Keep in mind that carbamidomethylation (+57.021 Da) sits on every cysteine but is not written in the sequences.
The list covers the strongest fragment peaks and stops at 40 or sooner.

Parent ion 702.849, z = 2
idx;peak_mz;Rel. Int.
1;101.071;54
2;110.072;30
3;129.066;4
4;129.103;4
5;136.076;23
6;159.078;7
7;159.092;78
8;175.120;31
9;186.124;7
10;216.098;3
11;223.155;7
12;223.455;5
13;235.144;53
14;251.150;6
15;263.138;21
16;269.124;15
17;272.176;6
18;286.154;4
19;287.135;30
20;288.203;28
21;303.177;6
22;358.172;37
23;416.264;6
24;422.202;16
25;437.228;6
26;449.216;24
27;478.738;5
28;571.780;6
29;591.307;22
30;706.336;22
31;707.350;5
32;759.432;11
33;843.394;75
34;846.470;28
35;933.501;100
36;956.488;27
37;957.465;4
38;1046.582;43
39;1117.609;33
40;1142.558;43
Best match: YVWLHDSSELR
Chance of being right: 99%
Molecular formula: C64H93N17O19 | Calculated mass: 1403.6834 Da | Bond coverage: 7 of 10 | Taxon: Nitrososphaera viennensis | Measured neutral mass: 1403.683 Da | Order not shown by the fragments: Y1-V2, S7-E9
What each peak is: 110.07 H immonium | 136.08 Y immonium | 159.09 W immonium | 175.12 y1 | 223.16 int LH-CO | 235.14 a2 | 251.15 int LH | 263.14 b2 | 286.15 int VW | 288.20 y2 | 422.20 y7 2+ | 437.23 int WLH | 449.22 b3 | 478.74 y8 2+ | 571.78 y9 2+ | 591.31 y5 | 706.34 y6 | 843.39 y7 | 956.49 y8 | 1142.56 y9

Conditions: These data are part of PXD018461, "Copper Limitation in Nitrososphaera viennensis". In terms of species, the sample is from Nitrososphaera viennensis EN76. The sample: strain: EN76; material: cells; treatment: copper limitation (TETA chelator); time: 13 days; extract: TRIzol protein extract. Proteins were cut into peptides with trypsin. The mass spectrometer used for acquisition was Q Exactive Plus. These are deconvoluted peaks, so an ion of higher charge, the precursor included, can appear at its 1+ m/z.